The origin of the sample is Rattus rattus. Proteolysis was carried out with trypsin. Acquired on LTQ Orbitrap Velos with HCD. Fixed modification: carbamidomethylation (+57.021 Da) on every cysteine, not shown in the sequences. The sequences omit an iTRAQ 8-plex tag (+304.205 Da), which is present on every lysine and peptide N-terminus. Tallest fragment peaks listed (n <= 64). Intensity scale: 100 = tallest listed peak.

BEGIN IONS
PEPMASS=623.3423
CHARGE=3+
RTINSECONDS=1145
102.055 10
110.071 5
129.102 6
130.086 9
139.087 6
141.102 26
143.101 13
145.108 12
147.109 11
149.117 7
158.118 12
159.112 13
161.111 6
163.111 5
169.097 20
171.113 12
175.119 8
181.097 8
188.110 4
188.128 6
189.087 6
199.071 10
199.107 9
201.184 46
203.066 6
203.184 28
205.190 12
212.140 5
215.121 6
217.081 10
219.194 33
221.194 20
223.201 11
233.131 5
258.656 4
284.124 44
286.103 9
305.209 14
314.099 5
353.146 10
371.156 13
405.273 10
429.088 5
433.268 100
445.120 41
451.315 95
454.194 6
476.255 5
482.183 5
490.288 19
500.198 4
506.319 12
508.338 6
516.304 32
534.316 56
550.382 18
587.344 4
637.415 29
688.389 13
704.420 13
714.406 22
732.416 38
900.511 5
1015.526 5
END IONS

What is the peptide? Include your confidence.
QTPTPADSESVK
Conf.: firm, 99%

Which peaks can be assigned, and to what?
y1 451.315, y2 550.382, y3 637.415, b1 433.268, b2 534.316, b4 732.416, b6 900.511, b7 1015.526, b2-H2O 516.304, b4-H2O 714.406, a1 405.273, a2 506.319, a4 704.420, int(PA-CO) 141.102, int(PA) 169.097, int(TP-CO) 171.113, int(TP-H2O) 181.097, int(SE-CO) 189.087, int(SE-H2O) 199.071, int(TP) 199.107, int(DS) 203.066, int(SE) 217.081, int(PAD) 284.124, int(PADS) 371.156, int(PADSE) 500.198, imm(E) 102.055, tag ion 305.209

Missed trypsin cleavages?
No missed cleavages.

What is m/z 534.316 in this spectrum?
m/z 534.316: b2, the first 2 residues (QT), charge 1+.

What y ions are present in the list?
y1, y2 and y3.